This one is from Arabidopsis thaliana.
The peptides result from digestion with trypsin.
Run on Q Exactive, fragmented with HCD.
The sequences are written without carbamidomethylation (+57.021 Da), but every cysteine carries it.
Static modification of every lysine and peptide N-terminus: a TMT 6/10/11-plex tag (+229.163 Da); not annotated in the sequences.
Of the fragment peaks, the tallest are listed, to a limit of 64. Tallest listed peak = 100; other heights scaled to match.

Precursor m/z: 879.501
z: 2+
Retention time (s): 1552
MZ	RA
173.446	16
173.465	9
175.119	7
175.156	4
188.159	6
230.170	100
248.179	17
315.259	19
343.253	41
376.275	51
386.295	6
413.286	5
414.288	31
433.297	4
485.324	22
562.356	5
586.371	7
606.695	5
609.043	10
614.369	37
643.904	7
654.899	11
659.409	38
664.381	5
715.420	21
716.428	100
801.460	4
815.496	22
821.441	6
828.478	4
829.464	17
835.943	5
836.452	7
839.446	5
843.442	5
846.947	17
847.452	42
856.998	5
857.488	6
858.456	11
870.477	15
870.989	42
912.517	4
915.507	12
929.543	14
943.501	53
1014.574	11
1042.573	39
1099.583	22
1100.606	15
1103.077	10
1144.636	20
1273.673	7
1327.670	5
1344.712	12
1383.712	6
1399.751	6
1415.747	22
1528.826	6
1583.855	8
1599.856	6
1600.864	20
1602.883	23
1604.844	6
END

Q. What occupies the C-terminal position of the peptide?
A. K = lysine.

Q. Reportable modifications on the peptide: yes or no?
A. None.

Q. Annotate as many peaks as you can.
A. 376.275 y1; 562.356 y2; 659.409 y3; 716.428 y4; 815.496 y5; 929.543 y6; 1144.636 y8; 1273.673 y9; 1344.712 y10; 1415.747 y11; 343.253 b1; 414.288 b2; 485.324 b3; 614.369 b4; 715.420 b5; 829.464 b6; 943.501 b7; 1042.573 b8; 1099.583 b9; 912.517 y6-NH3; 1327.670 y10-NH3; 315.259 a1; 386.295 a2; 586.371 a4; 915.507 a7; 1014.574 a8; 870.989 prec-NH3 2+; 230.170 cleaved tag

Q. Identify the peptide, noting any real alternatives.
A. {"LAAETNNVGPWK": "99%"}

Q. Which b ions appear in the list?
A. b1, b2, b3, b4, b5, b6, b7, b8 and b9.

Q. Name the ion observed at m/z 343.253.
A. m/z 343.253 is labelled b1, which refers to the first residue (L), charge 1+.

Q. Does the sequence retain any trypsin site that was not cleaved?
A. None were missed.

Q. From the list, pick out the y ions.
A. y1, y2, y3, y4, y5, y6, y8, y9, y10 and y11.